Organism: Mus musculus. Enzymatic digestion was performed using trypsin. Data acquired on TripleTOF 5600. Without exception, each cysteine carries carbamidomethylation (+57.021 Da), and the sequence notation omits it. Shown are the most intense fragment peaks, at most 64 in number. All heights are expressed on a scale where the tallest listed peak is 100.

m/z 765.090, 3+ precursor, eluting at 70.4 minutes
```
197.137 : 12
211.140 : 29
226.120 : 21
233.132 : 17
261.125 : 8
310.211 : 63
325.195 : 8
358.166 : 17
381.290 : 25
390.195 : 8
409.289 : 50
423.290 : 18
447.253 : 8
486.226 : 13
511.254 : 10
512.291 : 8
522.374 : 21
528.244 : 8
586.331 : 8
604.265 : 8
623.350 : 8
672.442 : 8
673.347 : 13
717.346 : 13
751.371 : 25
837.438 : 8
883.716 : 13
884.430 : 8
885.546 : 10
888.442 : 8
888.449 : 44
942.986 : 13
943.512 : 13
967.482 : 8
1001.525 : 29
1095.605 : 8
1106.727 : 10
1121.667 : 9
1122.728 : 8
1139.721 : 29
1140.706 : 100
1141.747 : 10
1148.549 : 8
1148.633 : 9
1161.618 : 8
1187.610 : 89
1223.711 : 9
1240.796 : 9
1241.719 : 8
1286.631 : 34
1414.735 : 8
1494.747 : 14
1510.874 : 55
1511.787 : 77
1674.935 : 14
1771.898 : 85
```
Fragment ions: 751.37 is y6, 888.44 is y7, 1001.53 is y8, 1187.61 is y9, 1414.74 is y11, 1511.79 is y12, 1771.90 is y14, 942.99 is y15^2, 310.21 is b3, 409.29 is b4, 522.37 is b5, 1494.75 is y12-17, 381.29 is a4, 226.12 is PQ internal, 233.13 is PY-28 internal, 261.13 is PY internal
Likeliest peptide: VPLVIPYPQVWIHFVSNER
Confidence: confident, 99%
Close rivals: -
Formula: C111H165N27O26; Monoisotopic mass: 2292.2419 Da; Explained intensity: 47%; Bonds covered: 9 of 18; From protein: Cubilin (Cubn, Q9JLB4); Protein positions: 2656-2674; Taxon: Mus musculus; Order not shown by the fragments: V1-L3, P6-Y7, Q9-V10, F14-R19